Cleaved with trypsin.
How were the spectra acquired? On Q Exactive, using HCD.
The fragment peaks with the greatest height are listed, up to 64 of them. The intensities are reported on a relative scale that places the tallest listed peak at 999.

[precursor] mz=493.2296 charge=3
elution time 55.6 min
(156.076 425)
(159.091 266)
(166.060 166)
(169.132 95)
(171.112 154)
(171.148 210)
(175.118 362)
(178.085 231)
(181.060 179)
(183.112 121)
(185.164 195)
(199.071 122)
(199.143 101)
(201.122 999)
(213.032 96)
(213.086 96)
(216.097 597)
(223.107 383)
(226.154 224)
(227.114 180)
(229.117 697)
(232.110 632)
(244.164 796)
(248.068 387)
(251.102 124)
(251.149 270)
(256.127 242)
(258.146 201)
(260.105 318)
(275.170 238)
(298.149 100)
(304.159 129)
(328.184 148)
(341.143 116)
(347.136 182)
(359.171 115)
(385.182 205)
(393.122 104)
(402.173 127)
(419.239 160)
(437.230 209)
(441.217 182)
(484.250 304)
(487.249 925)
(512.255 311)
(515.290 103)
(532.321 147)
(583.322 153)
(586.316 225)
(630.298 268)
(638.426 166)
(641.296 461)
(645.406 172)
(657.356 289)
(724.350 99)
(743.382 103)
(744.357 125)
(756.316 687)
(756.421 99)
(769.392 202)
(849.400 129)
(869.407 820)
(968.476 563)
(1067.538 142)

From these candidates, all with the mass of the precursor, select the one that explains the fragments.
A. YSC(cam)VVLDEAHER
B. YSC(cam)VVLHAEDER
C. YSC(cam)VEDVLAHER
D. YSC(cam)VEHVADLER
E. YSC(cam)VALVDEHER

A, sequence YSC(cam)VVLDEAHER. Counting the matched b and y ions gives 10 for A, 7 for B, 7 for C, 5 for D and 6 for E.

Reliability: 0.99
Peak annotations: y1 +R (175.12), y2 +E (304.16), y3 +H (441.22), y4 +A (512.26), y5 +E (641.30), y6 +D (756.32), y7 +L (869.41), y8 +V (968.48), y9 +V (1067.54), b2 +YS (251.10), b3-H2O (393.12), a2 (223.11), internal VLD (328.18), internal SC(cam)V (347.14), internal C(cam)VV (359.17)